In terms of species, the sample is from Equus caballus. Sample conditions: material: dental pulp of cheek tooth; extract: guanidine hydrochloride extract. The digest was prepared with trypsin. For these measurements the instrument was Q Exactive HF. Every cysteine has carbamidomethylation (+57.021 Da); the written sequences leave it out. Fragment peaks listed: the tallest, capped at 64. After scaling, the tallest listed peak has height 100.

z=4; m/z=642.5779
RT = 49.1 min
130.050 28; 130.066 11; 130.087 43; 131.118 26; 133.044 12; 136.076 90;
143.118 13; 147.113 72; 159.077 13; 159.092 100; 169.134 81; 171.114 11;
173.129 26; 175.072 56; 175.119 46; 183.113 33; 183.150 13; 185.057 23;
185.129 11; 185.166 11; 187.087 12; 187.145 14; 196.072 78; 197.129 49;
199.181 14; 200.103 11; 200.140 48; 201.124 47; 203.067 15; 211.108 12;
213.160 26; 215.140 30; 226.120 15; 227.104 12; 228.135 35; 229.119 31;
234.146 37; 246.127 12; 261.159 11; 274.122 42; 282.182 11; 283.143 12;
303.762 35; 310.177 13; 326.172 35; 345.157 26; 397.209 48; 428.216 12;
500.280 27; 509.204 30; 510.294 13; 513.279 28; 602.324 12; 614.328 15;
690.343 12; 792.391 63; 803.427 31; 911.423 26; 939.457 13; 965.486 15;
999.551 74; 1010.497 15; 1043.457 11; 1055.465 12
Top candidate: VWAHYEEQPVEVTPVLEEKER (confidence 0.90)
Share of listed intensity explained: 23%; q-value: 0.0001; Organism: Equus caballus; Precursor neutral mass: 2566.282 Da
Peak identities: Y immonium = 136.076, W immonium = 159.092, y1 = 175.119, PVE internal = 326.172, y8^2 = 500.280, y5 = 690.343, y6 = 803.427, y8 = 999.551, b8 = 1043.457